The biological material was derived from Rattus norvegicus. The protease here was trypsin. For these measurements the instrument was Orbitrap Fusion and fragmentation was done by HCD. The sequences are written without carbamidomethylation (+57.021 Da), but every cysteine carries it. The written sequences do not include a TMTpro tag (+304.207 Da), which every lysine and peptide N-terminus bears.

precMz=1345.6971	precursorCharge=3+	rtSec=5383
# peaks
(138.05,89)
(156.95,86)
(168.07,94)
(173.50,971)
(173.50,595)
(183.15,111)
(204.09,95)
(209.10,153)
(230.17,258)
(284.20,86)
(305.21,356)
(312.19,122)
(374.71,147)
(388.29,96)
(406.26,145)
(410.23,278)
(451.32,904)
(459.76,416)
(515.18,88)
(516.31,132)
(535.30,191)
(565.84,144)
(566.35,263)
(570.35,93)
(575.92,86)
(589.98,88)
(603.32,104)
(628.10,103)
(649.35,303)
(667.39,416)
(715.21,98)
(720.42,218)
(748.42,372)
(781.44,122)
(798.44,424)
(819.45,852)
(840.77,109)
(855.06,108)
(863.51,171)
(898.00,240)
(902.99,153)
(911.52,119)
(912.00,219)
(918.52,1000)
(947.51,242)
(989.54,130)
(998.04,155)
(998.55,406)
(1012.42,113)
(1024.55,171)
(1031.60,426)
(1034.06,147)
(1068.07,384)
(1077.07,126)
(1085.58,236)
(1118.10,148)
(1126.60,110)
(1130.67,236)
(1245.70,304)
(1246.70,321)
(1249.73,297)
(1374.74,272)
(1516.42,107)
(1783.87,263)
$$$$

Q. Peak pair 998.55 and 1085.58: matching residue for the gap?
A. The residue mass of serine (S) is 87.03, which matches the gap of 87.03.

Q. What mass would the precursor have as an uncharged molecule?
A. 4034.069 Da, which is the difference m/z − 1.00728 multiplied by 3.

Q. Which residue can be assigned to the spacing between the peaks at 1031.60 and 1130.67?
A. For a gap of 99.07, the match is valine (V), with residue mass 99.07.

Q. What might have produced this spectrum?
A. {"TENVAVLVDEPLTHATASVPSVDNADSSLMTDK": "99%"}

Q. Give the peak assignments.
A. 451.32 (y1+) | 566.35 (y2+) | 667.39 (y3+) | 798.44 (y4+) | 911.52 (y5+) | 998.55 (y6+) | 1085.58 (y7+) | 1783.87 (y14+) | 406.26 (b1+) | 535.30 (b2+) | 649.35 (b3+) | 748.42 (b4+) | 819.45 (b5+) | 918.52 (b6+) | 1031.60 (b7+) | 1130.67 (b8+) | 1245.70 (b9+) | 1374.74 (b10+) | 912.00 (b14++) | 947.51 (b15++) | 998.04 (b16++) | 1077.07 (b18++) | 1126.60 (b19++) | 902.99 (b14-H2O++) | 1024.55 (b17-H2O++) | 1068.07 (b18-H2O++) | 1118.10 (b19-NH3++) | 720.42 (a4+) | 209.10 (internal HA) | 284.20 (internal AVL) | 312.19 (internal PLT) | 305.21 (tag ion) | 1246.70 (b9+ iso1)

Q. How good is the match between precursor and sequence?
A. Calculated m/z: 1345.6956; error: +1.1 ppm.